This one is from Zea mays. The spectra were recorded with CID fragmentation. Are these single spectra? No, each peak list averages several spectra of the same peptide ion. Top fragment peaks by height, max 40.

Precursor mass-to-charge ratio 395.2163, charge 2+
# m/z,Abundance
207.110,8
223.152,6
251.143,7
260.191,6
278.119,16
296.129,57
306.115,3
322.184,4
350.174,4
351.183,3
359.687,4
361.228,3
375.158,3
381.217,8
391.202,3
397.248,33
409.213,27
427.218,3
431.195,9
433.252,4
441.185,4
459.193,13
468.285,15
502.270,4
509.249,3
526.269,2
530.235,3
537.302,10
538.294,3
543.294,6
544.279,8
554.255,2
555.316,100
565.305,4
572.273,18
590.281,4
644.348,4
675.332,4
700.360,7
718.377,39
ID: AYSAHLK - confident
PTMs: none; Molecular formula: C36H56N10O10; Intensity explained: 78%
Matched peaks:
- y_5, 555.316
- internal SAH, 296.129
- y_6, 718.377
- y_3, 397.248
- internal SAHL, 409.213
- internal SAH-H2O, 278.119
- y_4, 468.285
- internal YSAH, 459.193
- y_5-H2O, 537.302
- a_2, 207.110
- internal HL, 251.143
- y_6-H2O, 700.360
- y_2, 260.191
- internal HL-CO, 223.152
- internal AHL, 322.184
- y_6++, 359.687
- b_5, 530.235
- y_5-NH3, 538.294
- b_4-H2O, 375.158
- y_6-NH3++, 351.183